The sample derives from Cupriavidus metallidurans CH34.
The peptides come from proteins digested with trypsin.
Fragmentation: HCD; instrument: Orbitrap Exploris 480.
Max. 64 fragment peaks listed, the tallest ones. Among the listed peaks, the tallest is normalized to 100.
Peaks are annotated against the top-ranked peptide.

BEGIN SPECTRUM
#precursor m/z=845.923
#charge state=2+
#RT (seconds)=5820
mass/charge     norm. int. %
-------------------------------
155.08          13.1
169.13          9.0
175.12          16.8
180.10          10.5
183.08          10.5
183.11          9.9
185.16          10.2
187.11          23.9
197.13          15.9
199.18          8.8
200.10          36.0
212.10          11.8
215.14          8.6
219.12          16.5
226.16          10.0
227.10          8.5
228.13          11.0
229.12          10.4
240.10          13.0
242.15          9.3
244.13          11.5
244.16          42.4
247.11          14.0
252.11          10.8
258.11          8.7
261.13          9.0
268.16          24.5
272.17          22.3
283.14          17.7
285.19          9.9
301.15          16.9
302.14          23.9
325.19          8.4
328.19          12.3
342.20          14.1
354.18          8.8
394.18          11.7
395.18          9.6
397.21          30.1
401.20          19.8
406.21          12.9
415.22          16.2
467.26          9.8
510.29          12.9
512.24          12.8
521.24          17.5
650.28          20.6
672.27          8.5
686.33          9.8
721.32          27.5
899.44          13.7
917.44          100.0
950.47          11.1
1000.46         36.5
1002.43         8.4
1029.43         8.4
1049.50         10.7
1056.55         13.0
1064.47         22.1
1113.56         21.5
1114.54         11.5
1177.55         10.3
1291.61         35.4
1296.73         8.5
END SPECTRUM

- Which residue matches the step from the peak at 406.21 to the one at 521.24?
  The separation is 115.03, consistent with aspartate (D) at residue mass 115.03.

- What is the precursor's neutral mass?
  1689.831 Da, from (m/z − 1.00728) × 2.

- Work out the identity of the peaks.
  y3+ +C(+57.02)VK at 406.21 | y4+ +D at 521.24 | y5+ +E at 650.28 | y6+ +A at 721.32 | y8+ +PV at 917.44 | y9+ +M(+15.99) at 1064.47 | y10+ +L at 1177.55 | b2+ +VS at 187.11 | b4+ +VD at 401.20 | y8-H2O+ at 899.44 | y10-CH4SO+ at 1113.56 | b3-H2O+ at 268.16 | internal DLL at 342.20 | internal PVAE at 397.21 | internal SVDL at 415.22 | internal PVAED at 512.24

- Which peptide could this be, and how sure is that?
    VSVDLLM(+15.99)PVAEDC(+57.02)VK (confidence 99%)

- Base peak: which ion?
  You are looking at y8+ at m/z 917.44, which corresponds to the last 8 residues (PVAEDCVK), charge 1+.

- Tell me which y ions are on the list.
  y3, y4, y5, y6, y8, y9 and y10.